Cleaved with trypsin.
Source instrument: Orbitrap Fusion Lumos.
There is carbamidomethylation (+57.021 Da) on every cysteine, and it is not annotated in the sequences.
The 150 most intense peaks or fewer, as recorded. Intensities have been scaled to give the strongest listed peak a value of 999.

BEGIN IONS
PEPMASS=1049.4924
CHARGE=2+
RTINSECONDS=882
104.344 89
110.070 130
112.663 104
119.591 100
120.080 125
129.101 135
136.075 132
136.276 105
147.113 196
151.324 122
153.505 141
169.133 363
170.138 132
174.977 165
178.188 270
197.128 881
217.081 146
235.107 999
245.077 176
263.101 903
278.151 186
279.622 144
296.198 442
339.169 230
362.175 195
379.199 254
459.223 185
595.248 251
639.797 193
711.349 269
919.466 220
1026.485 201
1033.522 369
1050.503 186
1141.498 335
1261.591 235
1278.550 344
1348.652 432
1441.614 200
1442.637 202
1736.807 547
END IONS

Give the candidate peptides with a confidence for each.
{"DFVPVVYHDLTCCLTMK": "confident, 99%"}

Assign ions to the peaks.
110.07 (imm H); 120.08 (imm F); 129.10 (y1-H2O); 136.08 (imm Y); 147.11 (y1); 169.13 (internal VP-CO); 197.13 (internal VP); 235.11 (a2); 263.10 (b2); 278.15 (y2); 296.20 (internal VPV); 362.18 (b3); 379.20 (y3); 459.22 (b4); 639.80 (y10^2); 1026.49 (y8); 1141.50 (y9); 1278.55 (y10); 1441.61 (y11); 1736.81 (y14)

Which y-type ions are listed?
y1, y2, y3, y8, y9, y10, y11 and y14.

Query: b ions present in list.
b2, b3 and b4.

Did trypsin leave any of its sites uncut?
No, none.

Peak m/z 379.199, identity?
Identity of m/z 379.199: y3 - the last 3 residues (TMK), charge 1+.